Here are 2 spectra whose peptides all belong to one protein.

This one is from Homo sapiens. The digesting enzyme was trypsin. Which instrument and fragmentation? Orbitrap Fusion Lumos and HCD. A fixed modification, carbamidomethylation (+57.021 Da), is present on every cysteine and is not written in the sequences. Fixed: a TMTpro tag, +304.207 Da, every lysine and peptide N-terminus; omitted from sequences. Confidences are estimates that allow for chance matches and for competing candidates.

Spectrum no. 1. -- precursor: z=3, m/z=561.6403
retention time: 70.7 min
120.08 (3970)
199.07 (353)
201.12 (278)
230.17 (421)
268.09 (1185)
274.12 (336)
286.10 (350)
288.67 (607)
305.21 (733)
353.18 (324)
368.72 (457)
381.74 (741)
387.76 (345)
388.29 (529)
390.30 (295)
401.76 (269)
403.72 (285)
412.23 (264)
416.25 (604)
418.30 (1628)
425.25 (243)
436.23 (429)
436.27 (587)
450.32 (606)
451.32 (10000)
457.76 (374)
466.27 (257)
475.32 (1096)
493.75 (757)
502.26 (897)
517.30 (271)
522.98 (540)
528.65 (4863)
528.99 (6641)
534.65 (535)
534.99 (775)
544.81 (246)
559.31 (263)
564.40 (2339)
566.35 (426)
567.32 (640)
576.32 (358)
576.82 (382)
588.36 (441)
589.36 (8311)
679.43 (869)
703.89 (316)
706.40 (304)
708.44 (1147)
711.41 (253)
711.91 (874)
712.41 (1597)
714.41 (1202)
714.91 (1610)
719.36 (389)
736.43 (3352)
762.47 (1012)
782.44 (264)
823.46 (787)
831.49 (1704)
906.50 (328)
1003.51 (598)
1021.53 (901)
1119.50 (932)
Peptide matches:
#1 IGNFST(+79.97)DIK | confident, 99%
Fragment matches: y1 451.32, b3 589.36, imm F 120.08, b4 736.43, y2 564.40, b1 418.30, a4 708.44, b2 475.32, y4-H3PO4 762.47, b7 1119.50, b7-H3PO4 1021.53, y3 679.43, b5 823.46, y4-H3PO4²⁺ 381.74, cleaved tag 305.21, b6-H3PO4 906.50, a1 390.30, y5-H3PO4²⁺ 425.25

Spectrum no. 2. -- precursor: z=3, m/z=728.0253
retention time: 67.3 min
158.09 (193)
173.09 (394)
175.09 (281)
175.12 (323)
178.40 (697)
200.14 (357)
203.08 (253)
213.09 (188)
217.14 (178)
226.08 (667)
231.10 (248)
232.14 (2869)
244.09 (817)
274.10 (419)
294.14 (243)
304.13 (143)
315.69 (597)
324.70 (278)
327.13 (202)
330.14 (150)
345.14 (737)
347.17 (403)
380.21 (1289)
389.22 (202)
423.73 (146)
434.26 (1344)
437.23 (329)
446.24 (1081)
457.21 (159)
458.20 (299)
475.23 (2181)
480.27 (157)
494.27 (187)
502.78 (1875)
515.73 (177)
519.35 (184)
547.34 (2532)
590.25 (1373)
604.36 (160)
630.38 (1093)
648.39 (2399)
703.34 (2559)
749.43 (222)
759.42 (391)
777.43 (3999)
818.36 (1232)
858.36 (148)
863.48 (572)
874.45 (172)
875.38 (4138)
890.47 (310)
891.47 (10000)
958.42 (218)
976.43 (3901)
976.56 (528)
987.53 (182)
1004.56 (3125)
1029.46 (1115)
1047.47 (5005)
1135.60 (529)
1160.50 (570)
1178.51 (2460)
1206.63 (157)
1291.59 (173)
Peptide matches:
#1 EITENLMATGDLDQDGR | confident, 99%
Fragment matches: b5 891.47, y10 1047.47, y8 875.38, b4 777.43, y9 976.43, b6 1004.56, y2 232.14, y6 703.34, b2 547.34, y11 1178.51, b3 648.39, y4 475.23, y5 590.25, b1 434.26, y7 818.36, y10-H2O 1029.46, b3-H2O 630.38, int. EN 244.09, int. TEN 345.14, int. EN-H2O 226.08, a5 863.48, y11-H2O 1160.50, b7 1135.60, a6 976.56, int. TGD 274.10, y3 347.17, int. AT 173.09, b4-H2O 759.42, y1 175.12, y4-NH3 458.20, int. MA-CO 175.09, int. MA 203.08, int. TE 231.10, a4 749.43, y9-H2O 958.42, int. TEN-H2O 327.13, y1-NH3 158.09, int. TE-H2O 213.09, a2 519.35, b6-NH3 987.53, y12 1291.59, b5-NH3 874.45, y4-H2O 457.21, b8 1206.63, y3-NH3 330.14, y8-NH3 858.36, int. MAT 304.13

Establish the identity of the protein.
Plastin-2 (LCP1, P13796).

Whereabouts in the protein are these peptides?
EITENLMATGDLDQDGR (52-68), IGNFSTDIK (286-294).

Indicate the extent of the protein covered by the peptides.
26 of its 627 residues (4%).